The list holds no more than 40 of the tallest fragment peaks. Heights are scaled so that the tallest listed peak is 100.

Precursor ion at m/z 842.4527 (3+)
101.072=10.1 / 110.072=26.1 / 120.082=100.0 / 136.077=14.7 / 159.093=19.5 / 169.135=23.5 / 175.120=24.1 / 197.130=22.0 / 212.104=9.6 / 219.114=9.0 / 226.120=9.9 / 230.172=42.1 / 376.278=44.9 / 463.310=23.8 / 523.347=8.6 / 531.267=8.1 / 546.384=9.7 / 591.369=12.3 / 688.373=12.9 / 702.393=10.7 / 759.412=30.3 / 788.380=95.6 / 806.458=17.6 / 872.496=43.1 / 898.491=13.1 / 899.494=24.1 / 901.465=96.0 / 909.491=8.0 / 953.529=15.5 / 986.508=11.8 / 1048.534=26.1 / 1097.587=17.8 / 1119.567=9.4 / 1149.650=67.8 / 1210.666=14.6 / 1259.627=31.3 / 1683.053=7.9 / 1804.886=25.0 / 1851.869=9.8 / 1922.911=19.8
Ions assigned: y1 (376.278); y2 (463.310); y3 (591.369); y5 (806.458); y6 (953.529); y8 (1149.650); b3 (531.267); b5 (788.380); b6 (901.465); b7 (1048.534); b8 (1119.567); b10-H2O (1259.627); internal VP-CO (169.135); internal VP (197.130); internal FA (219.114); Imm-Q (101.072); Imm-F (120.082); Imm-W (159.093); tag ion (230.172)
Peptide call: (tmt)-DGEAWIFAASVPVFSQQSK(tmt)
How sure: 99%
Could also be: nothing close
Calculated mass: 2524.3368 Da
Intensity explained: 66%
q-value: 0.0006
Protein: IclR family transcriptional regulator (H16_A1886, Q0KAI4)
Residues: 228-246
Neutral mass: 2524.336 Da

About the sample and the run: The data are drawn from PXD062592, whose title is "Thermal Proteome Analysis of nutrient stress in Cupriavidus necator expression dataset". The sample originates from Cupriavidus necator H16. The sample: strain: H16; material: cells. Digestion protease: trypsin. Instrument = Q Exactive. These are deconvoluted peaks, so an ion of higher charge, the precursor included, can appear at its 1+ m/z.